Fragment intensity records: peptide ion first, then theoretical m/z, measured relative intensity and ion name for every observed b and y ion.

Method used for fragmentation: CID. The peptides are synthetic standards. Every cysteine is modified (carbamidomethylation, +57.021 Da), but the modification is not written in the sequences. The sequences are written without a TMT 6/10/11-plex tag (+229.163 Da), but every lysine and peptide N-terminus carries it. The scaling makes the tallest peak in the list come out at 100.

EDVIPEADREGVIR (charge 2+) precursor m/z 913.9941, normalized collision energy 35
288.203	3 y2
359.213	17 b1
387.271	2 y3
422.735	3 y7 2+
444.293	31 y4
458.254	6 y8 2+
474.240	97 b2
522.775	1 y9 2+
571.302	74 y10 2+
573.336	94 y5
627.830	17 b9 2+
677.378	100 y12 2+
686.392	96 b4
692.351	5 b10 2+
720.862	6 b11 2+
729.437	81 y6
734.891	43 y13 2+
770.396	14 b12 2+
783.445	15 b5
826.938	54 b13 2+
844.464	14 y7
983.525	6 b7
1098.552	82 b8
1141.596	30 y10
1254.653	9 b9
1353.749	20 y12
1383.695	17 b10
1440.717	1 b11
1468.775	9 y13
1539.785	1 b12
1652.869	21 b13

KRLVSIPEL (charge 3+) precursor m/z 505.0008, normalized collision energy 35
358.197	19 y3
478.344	2 b4 2+
521.860	12 b5 2+
578.403	70 b6 2+
626.929	1 b7 2+
691.450	100 b8 2+

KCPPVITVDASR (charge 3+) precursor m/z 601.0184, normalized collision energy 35
175.119	3 y1
262.151	1 y2
294.218	9 b1 2+
333.188	62 y3
374.233	27 b2 2+
422.759	19 b3 2+
430.745	2 y8 2+
448.215	6 y4
471.286	6 b4 2+
479.272	4 y9 2+
520.820	57 b5 2+
527.798	17 y10 2+
547.283	7 y5
577.362	37 b6 2+
587.428	9 b1
627.886	20 b7 2+
648.331	18 y6
677.420	6 b8 2+
734.934	100 b9 2+
747.459	9 b2
761.415	30 y7
770.452	14 b10 2+
813.968	9 b11 2+
860.484	6 y8
957.536	12 y9
1040.633	2 b5
1054.589	17 y10
1153.717	1 b6
1214.620	3 y11

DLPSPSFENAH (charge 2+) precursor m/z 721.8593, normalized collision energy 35
227.114	6 y2
341.157	10 y3
345.197	36 b1
458.281	43 b2
470.199	7 y4
549.764	2 y10 2+
555.334	5 b3
617.268	9 y5
642.366	70 b4
704.300	31 y6
739.419	2 b5
801.353	28 y7
826.451	23 b6
888.385	4 y8
973.519	24 b7
985.437	32 y9
1098.521	10 y10
1102.562	36 b8
1216.605	29 b9
1287.642	100 b10

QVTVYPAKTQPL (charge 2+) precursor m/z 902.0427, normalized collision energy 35
358.229	9 b1
457.297	9 b2
458.261	1 y4
558.345	13 b3
657.413	21 b4
673.898	9 y10 2+
723.940	16 b9 2+
787.969	100 b10 2+
815.519	3 y5
820.477	24 b5
836.495	26 b11 2+
886.556	2 y6
983.609	33 y7
988.567	2 b7
1146.672	24 y8
1245.740	6 y9
1345.824	2 b8
1346.788	11 y10
1445.857	6 y11
1446.872	6 b9
1574.931	2 b10

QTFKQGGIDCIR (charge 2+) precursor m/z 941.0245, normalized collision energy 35
288.203	1 y2
358.229	13 b1
448.234	85 y3
459.276	8 b2
563.261	10 y4
574.845	1 b6 2+
603.356	6 b7 2+
606.345	9 b3
638.356	4 y9 2+
659.898	7 b8 2+
676.345	3 y5
711.890	19 y10 2+
717.411	51 b9 2+
733.366	9 y6
762.414	25 y11 2+
790.388	26 y7
797.427	25 b10 2+
853.969	30 b11 2+
918.446	19 y8
963.603	24 b4
1091.661	22 b5
1148.683	9 b6
1205.704	7 b7
1275.704	16 y9
1318.788	14 b8
1422.772	12 y10
1433.815	100 b9
1523.820	22 y11
1593.846	4 b10
1706.930	16 b11

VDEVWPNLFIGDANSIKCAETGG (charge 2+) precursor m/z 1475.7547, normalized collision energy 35
444.266	32 b2
573.308	52 b3
594.219	2 y6
672.377	75 b4
726.354	1 y12 2+
811.406	5 y14 2+
858.456	95 b5
941.483	4 y16 2+
951.477	28 y7
955.509	5 b6
998.504	5 y17 2+
1047.030	7 y18 2+
1064.561	10 y8
1069.552	20 b7
1140.070	7 y19 2+
1151.593	23 y9
1179.149	29 b17 2+
1182.636	39 b8
1189.604	8 y20 2+
1254.125	11 y21 2+
1259.164	13 b18 2+
1265.636	25 y10
1294.683	9 b19 2+
1311.639	12 y22 2+
1329.704	45 b9
1336.673	100 y11
1359.204	23 b20 2+
1409.728	34 b21 2+
1438.239	15 b22 2+
1442.788	36 b10
1451.700	9 y12
1499.810	8 b11
1508.721	48 y13
1614.837	38 b12
1621.805	25 y14
1685.874	8 b13
1768.874	26 y15
1799.917	8 b14
1881.958	8 y16
1886.949	3 b15
1996.001	7 y17
2000.033	6 b16

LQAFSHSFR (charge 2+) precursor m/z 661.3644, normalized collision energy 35
322.187	7 y2
343.254	47 b1
390.693	5 y6 2+
409.219	11 y3
457.258	23 b6 2+
471.313	60 b2
490.241	5 y8 2+
500.774	62 b7 2+
542.350	46 b3
546.278	24 y4
574.309	21 b8 2+
633.310	84 y5
689.418	44 b4
776.450	48 b5
780.379	42 y6
851.416	59 y7
913.509	34 b6
979.474	100 y8
1000.541	27 b7
1147.610	32 b8

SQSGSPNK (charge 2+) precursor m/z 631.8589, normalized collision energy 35
317.202	19 b1
376.276	32 y1
445.261	31 b2
473.761	6 y7 2+
490.319	7 y2
532.293	28 b3
587.371	100 y3
589.314	34 b4
674.403	18 y4
676.346	69 b5
731.425	34 y5
773.399	5 b6
818.457	45 y6
887.442	22 b7
946.516	15 y7

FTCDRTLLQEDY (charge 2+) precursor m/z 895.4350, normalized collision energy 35
377.239	3 b1
478.286	2 b2
505.750	1 b6 2+
554.209	1 y4
562.292	2 b7 2+
618.834	5 b8 2+
638.317	1 b3
656.796	1 y10 2+
682.863	11 b9 2+
747.385	23 b10 2+
753.344	28 b4
804.898	100 b11 2+
909.445	2 b5
1037.526	24 y8
1123.577	3 b7
1152.553	2 y9
1236.661	6 b8
1312.584	2 y10
1364.719	2 b9
1413.631	6 y11

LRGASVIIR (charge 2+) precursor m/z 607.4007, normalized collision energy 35
175.119	20 y1
288.203	3 y2
343.254	12 b1
357.727	2 b5 2+
401.287	2 y3
407.261	4 b6 2+
436.277	11 y8 2+
463.803	34 b7 2+
499.355	23 b2
500.355	6 y4
520.345	55 b8 2+
556.377	4 b3
587.388	25 y5
627.414	1 b4
658.425	4 y6
714.446	22 b5
715.446	32 y7
813.514	9 b6
871.547	2 y8
926.598	19 b7
1039.682	100 b8